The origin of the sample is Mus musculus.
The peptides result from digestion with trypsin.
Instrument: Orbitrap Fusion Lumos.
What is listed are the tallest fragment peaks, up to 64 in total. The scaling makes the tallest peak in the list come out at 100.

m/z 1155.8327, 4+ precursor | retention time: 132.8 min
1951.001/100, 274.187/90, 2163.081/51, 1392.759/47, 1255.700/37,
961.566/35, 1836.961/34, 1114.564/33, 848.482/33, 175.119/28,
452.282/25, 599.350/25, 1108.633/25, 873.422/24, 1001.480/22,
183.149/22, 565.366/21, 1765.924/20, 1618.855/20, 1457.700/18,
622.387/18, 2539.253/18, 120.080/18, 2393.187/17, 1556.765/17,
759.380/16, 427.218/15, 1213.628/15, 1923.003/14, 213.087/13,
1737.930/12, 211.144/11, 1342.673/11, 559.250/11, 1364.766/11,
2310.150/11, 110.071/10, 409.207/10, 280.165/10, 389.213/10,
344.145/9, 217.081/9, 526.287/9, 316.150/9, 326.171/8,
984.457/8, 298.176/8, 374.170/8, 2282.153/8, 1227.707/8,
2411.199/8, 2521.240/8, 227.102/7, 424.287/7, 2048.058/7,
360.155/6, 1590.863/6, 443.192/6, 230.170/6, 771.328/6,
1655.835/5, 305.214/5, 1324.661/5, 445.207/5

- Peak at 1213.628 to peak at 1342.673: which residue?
  Spacing 129.045 -> glutamate (E), residue mass 129.043.

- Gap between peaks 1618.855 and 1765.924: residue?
  The match is phenylalanine (F): gap 147.069, residue mass 147.068.

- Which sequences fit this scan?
  [TMTpro]-FLGPEIFFHPEFANPDFTQPISEVVDEVIQNC[Carbamidomethyl]PIDVR
Confidence: very high

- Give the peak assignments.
  m/z 110.071: H immonium
m/z 120.080: F immonium
m/z 175.119: y1+
m/z 183.149: internal PI-CO
m/z 211.144: internal PI
m/z 213.087: internal PD
m/z 217.081: internal SE
m/z 227.102: internal PE
m/z 274.187: y2+
m/z 280.165: internal PIS-H2O
m/z 298.176: internal PIS
m/z 305.214: whole tag
m/z 316.150: internal SEV
m/z 326.171: internal PID
m/z 344.145: internal VDE
m/z 360.155: internal PDF
m/z 374.170: internal PEF
m/z 389.213: y3+
m/z 424.287: a1+
m/z 427.218: internal PISE
m/z 445.207: internal PEFA
m/z 452.282: b1+
m/z 526.287: internal PISEV
m/z 559.250: internal PEFAN
m/z 565.366: b2+
m/z 599.350: y5+
m/z 622.387: b3+
m/z 759.380: y6+
m/z 848.482: b5+
m/z 873.422: y7+
m/z 961.566: b6+
m/z 984.457: y8-NH3+
m/z 1001.480: y8+
m/z 1108.633: b7+
m/z 1114.564: y9+
m/z 1213.628: y10+
m/z 1227.707: a8+
m/z 1255.700: b8+
m/z 1324.661: y11-H2O+
m/z 1342.673: y11+
m/z 1364.766: a9+
m/z 1392.759: b9+
m/z 1457.700: y12+
m/z 1556.765: y13+
m/z 1590.863: a11+
m/z 1618.855: b11+
m/z 1655.835: y14+
m/z 1737.930: a12+
m/z 1765.924: b12+
m/z 1836.961: b13+
m/z 1923.003: a14+
m/z 1951.001: b14+
m/z 2048.058: b15+
m/z 2163.081: b16+
m/z 2282.153: a17+
m/z 2310.150: b17+
m/z 2393.187: b18-H2O+
m/z 2411.199: b18+
m/z 2521.240: b19-H2O+
m/z 2539.253: b19+

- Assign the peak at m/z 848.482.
  Ion b5+ is the peak at m/z 848.482: the first 5 residues (FLGPE), charge 1+.